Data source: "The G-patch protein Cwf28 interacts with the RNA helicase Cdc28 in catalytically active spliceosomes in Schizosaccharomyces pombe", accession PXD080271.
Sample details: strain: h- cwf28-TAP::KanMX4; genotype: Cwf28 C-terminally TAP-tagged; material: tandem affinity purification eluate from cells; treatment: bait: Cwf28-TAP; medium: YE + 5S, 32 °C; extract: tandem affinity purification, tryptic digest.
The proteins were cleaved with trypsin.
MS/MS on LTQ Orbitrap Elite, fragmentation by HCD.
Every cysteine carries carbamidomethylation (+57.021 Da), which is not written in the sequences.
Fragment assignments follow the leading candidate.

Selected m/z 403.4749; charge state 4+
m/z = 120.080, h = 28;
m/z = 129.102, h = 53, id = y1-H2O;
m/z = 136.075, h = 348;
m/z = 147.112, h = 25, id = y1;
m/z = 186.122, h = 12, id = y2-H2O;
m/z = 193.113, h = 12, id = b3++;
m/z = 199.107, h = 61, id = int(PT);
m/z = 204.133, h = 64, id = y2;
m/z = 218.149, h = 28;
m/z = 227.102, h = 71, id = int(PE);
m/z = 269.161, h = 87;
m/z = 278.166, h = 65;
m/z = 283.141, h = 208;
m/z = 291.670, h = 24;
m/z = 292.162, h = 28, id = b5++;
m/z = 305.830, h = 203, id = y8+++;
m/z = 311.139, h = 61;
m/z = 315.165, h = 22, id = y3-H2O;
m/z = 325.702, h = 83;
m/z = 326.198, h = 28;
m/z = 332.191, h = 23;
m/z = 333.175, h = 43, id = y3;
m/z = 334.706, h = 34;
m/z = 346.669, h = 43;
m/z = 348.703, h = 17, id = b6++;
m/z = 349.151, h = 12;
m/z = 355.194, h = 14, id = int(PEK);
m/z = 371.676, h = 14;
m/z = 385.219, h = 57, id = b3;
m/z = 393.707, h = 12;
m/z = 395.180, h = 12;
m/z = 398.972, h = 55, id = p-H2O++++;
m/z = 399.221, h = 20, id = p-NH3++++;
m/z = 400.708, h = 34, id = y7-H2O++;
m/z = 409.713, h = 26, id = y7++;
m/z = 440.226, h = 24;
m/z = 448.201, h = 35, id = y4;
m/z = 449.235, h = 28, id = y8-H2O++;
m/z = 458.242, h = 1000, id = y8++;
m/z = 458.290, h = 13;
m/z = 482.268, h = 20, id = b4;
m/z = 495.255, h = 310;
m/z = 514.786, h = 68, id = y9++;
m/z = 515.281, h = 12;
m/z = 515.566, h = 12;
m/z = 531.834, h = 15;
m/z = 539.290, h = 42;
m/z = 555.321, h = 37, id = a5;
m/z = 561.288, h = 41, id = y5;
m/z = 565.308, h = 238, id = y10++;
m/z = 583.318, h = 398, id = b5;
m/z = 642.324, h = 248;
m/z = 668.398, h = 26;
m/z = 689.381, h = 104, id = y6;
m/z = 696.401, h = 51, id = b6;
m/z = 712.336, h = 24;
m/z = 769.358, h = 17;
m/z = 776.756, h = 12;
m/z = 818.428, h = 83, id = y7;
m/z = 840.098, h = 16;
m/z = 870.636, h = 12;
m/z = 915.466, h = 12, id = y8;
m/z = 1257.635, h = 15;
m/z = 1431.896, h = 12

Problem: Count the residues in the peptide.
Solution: Its length is 14 residues.

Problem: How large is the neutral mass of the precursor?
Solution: First m/z − 1.00728, then × 4: 1609.870 Da.

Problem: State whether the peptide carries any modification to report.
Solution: Negative.

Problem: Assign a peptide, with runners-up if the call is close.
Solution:
#1 LRDPTLPEKIDEGK (confidence 0.99)

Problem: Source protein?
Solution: Elongator complex protein 1 (elp1, O59704), residues 189 to 202.